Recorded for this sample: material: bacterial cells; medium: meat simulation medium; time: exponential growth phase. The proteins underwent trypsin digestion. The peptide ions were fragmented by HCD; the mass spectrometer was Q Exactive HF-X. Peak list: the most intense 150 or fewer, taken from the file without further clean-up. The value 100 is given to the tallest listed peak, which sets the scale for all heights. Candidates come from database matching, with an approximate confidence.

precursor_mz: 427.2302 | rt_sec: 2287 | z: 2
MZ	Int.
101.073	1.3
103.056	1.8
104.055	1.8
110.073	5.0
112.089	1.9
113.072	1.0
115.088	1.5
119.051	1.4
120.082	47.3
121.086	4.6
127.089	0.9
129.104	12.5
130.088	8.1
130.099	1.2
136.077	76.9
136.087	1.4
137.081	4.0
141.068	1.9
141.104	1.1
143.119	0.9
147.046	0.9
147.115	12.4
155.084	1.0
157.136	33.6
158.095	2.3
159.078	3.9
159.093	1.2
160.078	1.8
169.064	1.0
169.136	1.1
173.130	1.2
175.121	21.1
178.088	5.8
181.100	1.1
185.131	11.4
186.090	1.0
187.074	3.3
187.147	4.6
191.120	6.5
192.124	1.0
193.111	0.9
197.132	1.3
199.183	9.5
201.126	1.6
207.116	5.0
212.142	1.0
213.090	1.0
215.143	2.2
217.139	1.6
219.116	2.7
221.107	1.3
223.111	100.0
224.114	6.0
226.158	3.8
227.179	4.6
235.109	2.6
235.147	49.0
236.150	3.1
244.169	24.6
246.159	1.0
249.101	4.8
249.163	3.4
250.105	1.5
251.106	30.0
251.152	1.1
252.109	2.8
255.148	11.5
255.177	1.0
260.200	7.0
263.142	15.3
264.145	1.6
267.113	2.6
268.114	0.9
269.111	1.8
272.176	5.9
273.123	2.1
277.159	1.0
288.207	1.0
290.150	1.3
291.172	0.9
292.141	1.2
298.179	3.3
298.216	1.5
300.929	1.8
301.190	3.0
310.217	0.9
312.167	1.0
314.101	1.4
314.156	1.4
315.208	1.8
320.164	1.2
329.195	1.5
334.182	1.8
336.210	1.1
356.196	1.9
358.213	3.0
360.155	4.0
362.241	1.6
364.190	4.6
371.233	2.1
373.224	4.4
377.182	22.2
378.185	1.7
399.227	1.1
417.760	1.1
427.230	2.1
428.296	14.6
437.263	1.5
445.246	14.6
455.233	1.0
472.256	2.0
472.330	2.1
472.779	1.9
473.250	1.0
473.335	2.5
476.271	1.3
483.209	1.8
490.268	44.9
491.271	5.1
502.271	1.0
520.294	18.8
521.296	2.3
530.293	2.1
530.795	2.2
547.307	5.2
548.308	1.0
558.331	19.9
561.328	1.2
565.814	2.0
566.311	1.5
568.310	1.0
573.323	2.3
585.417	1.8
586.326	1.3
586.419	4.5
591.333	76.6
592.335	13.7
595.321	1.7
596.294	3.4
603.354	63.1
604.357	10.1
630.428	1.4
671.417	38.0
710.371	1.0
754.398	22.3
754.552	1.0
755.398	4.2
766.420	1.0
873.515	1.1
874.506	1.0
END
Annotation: 175.12 [y1], 290.15 [y2], 377.18 [y3], 490.27 [y4], 603.35 [y5], 766.42 [y6], 251.11 [b2], 364.19 [b3], 158.10 [y1-NH3], 273.12 [y2-NH3], 360.16 [y3-NH3], 472.26 [y4-H2O], 586.33 [y5-NH3], 223.11 [a2], 427.23 [p 2+], 112.09 [imm. R-NH3], 136.08 [imm. Y], 137.08 [imm. Y isotope], 224.11 [a2 isotope], 252.11 [b2 isotope], 378.19 [y3 isotope], 491.27 [y4 isotope], 604.36 [y5 isotope]
Proposed sequence: SYLLSDR, near certain
Chemical formula: C37H60N10O13
Precursor error: +13.7 ppm
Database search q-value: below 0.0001
Probable second peptide in the scan: VYAFTPR [z=2] - 263.14 [b2], 272.18 [y2], 334.18 [b3], 373.22 [y3], 520.29 [y4], 591.33 [y5], 754.40 [y6]